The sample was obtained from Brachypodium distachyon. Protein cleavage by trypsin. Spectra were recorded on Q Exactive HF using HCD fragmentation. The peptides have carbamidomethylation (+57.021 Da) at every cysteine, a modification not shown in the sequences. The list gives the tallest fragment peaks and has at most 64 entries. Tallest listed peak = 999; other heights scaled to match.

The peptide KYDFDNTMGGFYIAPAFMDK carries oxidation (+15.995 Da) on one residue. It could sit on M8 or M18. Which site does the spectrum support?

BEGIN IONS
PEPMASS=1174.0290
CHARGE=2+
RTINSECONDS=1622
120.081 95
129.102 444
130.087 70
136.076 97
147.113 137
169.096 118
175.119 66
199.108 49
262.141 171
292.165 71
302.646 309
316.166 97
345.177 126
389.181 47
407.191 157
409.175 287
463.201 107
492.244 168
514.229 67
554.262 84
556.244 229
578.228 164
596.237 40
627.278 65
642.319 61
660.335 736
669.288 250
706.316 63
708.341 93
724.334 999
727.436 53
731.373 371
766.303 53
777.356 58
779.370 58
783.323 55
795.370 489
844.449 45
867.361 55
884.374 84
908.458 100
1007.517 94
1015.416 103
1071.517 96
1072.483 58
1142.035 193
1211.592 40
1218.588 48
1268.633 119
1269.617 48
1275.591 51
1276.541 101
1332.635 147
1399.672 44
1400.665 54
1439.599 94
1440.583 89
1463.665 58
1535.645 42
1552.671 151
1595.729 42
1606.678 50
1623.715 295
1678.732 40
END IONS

The assignment to M18 agrees with y6 at 724.334, y7 at 795.370 and b14 at 1623.715, while the assignment to M8 does not. Localized to M18: KYDFDNTMGGFYIAPAFM(ox)DK.

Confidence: 99%
Fragment assignments:
- y1, 147.113
- y2, 262.141
- y3, 409.175
- y4, 556.244
- y5, 627.278
- y6, 724.334
- y7, 795.370
- y8, 908.458
- y9, 1071.517
- y10, 1218.588
- y11, 1275.591
- y12, 1332.635
- y13, 1463.665
- y15, 1678.732
- b2, 292.165
- b3, 407.191
- b4, 554.262
- b5, 669.288
- b6, 783.323
- b7, 884.374
- b8, 1015.416
- b11, 1276.541
- b12, 1439.599
- b13, 1552.671
- b14, 1623.715
- y1-H2O, 129.102
- y1-NH3, 130.087
- y3-CH4SO, 345.177
- y4-CH4SO, 492.244
- y6-CH4SO, 660.335
- y6-H2O, 706.316
- y7-CH4SO, 731.373
- y7-H2O, 777.356
- y9-CH4SO, 1007.517
- y12-CH4SO, 1268.633
- y13-CH4SO, 1399.672
- b3-H2O, 389.181
- b6-NH3, 766.303
- b7-NH3, 867.361
- b13-NH3, 1535.645
- b14-NH3, 1606.678
- a14, 1595.729
- internal AP, 169.096
- internal PAF, 316.166
- internal PAFM(ox), 463.201
- internal PAFM(ox)D, 578.228
- imm F, 120.081
- imm Y, 136.076
- y13-CH4SO iso1, 1400.665